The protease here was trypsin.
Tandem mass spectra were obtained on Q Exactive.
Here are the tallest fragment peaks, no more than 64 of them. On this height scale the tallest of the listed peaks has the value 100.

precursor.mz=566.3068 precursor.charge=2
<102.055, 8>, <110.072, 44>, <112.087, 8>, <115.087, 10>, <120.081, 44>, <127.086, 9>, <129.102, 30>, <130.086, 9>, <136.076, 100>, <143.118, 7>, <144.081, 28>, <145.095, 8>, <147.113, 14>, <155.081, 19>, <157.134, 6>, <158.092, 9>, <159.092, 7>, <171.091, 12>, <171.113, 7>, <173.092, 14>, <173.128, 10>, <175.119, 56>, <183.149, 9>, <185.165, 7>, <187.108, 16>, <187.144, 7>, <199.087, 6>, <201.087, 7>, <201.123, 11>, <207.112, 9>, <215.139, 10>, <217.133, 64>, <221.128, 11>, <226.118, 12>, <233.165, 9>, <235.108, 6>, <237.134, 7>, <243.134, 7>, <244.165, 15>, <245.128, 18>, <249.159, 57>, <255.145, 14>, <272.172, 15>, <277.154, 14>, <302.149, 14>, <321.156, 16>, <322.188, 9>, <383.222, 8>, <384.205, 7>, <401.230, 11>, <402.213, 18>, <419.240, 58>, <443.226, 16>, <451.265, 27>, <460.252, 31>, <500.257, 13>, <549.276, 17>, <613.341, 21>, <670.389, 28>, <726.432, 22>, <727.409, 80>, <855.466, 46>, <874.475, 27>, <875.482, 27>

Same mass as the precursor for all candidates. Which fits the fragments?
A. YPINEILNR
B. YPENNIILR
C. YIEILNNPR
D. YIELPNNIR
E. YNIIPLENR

Answer: C, YIEILNNPR. Count the b and y ions that match: 1 for A, 1 for B, 7 for C, 5 for D and 1 for E.

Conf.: 0.90
Annotation:
102.055 imm E
112.087 imm R-NH3
136.076 imm Y
158.092 y1-NH3
175.119 y1
249.159 a2
255.145 y2-NH3
272.172 y2
277.154 b2
500.257 y4
613.341 y5
726.432 y6
855.466 y7